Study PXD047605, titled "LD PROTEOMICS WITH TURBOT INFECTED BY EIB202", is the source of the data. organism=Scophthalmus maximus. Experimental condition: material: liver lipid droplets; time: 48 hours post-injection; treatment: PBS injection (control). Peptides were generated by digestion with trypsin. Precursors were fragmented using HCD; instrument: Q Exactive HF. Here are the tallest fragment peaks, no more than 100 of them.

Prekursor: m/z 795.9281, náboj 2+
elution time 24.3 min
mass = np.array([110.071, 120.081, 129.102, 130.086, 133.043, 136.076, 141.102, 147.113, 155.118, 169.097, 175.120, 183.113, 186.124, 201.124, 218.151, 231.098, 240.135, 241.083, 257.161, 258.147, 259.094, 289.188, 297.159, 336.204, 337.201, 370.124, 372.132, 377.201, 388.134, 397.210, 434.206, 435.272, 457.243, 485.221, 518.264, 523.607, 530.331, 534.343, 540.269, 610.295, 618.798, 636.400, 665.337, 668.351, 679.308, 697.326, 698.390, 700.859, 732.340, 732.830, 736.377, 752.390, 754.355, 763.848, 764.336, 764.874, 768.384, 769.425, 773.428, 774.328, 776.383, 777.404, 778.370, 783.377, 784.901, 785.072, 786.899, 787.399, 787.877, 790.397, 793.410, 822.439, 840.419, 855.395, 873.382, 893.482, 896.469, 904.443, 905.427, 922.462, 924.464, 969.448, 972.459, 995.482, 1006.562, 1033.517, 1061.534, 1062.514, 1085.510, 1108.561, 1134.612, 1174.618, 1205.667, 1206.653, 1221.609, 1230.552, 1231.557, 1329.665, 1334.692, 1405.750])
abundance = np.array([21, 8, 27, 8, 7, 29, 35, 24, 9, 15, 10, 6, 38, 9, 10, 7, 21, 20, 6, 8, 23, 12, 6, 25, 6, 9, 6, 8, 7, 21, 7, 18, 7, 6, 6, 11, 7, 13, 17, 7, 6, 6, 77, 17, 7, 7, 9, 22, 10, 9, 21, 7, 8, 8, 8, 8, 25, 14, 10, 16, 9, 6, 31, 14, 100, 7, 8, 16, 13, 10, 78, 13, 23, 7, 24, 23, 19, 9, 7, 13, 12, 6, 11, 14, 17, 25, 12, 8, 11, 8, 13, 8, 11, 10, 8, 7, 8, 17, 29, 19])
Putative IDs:
1. [Carbamidomethyl]-KAEAQLAYELQAAK [toss-up, 60%]
2. K[Carbamidomethyl]AEAQLAYELQAAK [long shot, 25%]
The fragments leave the site open.
Precursor neutral mass: 1589.842 Da
Fragment matches (top candidate): 129.10 = y1-H2O, 130.09 = y1-NH3, 136.08 = immonium Y, 147.11 = y1, 186.12 = b1, 201.12 = y2-NH3, 218.15 = y2, 240.14 = b2-NH3, 257.16 = b2, 289.19 = y3, 457.24 = b4, 530.33 = y5, 698.39 = b6, 752.39 = b7-NH3, 769.43 = b7, 822.44 = y7, 893.48 = y8, 1006.56 = y9, 1061.53 = b9, 1134.61 = y10, 1174.62 = b10, 1205.67 = y11, 1334.69 = y12, 1405.75 = y13